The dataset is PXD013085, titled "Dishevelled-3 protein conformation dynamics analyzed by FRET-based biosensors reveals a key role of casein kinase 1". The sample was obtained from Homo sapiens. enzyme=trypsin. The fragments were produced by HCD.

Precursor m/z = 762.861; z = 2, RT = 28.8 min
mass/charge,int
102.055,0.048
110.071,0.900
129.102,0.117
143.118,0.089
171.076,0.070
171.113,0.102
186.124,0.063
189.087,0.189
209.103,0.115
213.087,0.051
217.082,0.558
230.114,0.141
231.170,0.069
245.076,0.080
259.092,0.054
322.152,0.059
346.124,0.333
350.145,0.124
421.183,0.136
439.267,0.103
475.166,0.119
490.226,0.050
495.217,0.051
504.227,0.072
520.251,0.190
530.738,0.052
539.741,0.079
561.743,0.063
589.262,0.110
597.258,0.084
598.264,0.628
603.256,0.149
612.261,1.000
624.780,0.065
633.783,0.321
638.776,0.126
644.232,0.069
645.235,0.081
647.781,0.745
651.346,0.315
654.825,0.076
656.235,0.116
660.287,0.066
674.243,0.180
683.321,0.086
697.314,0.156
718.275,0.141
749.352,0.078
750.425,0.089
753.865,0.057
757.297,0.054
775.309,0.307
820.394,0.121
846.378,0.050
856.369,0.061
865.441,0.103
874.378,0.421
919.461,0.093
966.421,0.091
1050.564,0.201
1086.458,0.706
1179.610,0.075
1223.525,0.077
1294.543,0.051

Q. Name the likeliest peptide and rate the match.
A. TDEEGKDVPDHAVL
Certainty: 0.99

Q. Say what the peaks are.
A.
- imm. E, 102.055
- imm. H, 110.071
- int. AV-CO, 143.118
- int. AV, 171.113
- int. GK, 186.124
- a2, 189.087
- int. HA, 209.103
- int. PD, 213.087
- b2, 217.082
- y2, 231.170
- int. DE, 245.076
- int. EE, 259.092
- b3, 346.124
- int. PDH, 350.145
- int. PDHA, 421.183
- y4, 439.267
- b4, 475.166
- int. PDHAV, 520.251
- b11-H2O++, 603.256
- b11++, 612.261
- b12-H2O++, 638.776
- b12++, 647.781
- y6, 651.346
- y12++, 654.825
- b6, 660.287
- b13++, 697.314
- parent-H2O++, 753.865
- b7-H2O, 757.297
- b7, 775.309
- a8, 846.378
- b8-H2O, 856.369
- y8, 865.441
- b8, 874.378
- y10, 1050.564
- b10, 1086.458
- y11, 1179.610
- b11, 1223.525
- b12, 1294.543

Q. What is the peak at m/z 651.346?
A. m/z 651.346 corresponds to y6, i.e. the last 6 residues (PDHAVL), charge 1+.